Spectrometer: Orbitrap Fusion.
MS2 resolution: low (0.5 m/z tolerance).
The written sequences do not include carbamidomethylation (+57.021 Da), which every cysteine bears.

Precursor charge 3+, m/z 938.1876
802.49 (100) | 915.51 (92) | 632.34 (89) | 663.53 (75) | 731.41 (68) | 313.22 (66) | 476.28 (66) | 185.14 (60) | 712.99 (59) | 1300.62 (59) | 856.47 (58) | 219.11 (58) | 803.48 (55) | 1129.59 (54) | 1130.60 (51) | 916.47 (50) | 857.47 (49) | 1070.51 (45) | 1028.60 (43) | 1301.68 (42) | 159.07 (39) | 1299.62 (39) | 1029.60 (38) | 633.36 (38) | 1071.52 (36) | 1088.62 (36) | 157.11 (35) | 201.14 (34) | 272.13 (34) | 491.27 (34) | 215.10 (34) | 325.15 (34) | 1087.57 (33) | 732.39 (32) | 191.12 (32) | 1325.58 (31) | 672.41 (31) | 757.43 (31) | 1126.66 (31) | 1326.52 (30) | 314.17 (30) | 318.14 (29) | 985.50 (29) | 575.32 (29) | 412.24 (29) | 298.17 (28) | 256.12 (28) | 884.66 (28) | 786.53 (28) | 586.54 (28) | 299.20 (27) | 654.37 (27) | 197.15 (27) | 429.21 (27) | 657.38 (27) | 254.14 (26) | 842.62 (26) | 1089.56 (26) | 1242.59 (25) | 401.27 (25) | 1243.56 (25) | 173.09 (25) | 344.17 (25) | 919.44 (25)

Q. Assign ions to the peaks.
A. 313.22: y3, 157.11: y3++, 476.28: y4, 575.32: y5, 632.34: y6, 731.41: y7, 802.49: y8, 915.51: y9, 1028.60: y10, 1129.59: y11, 1299.62: y13, 219.11: b2, 318.14: b3, 1070.51: b9, 586.54: b10++, 1242.59: b11, 672.41: b12++, 757.43: b14++, 842.62: b16++, 401.27: b4-H2O, 191.12: a2, 159.07: imm(W), 633.36: y6 iso1, 732.39: y7 iso1, 803.48: y8 iso1, 916.47: y9 iso1, 1071.52: b9 iso1

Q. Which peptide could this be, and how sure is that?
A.
1. AFVTDWDK[+8.0142]VTATVAGLTLLAVGVYSAK[+8.0142] (confidence 99%)

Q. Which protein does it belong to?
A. ATPase family AAA domain-containing protein 3A (ATAD3A, Q9NVI7), residues 239 to 265.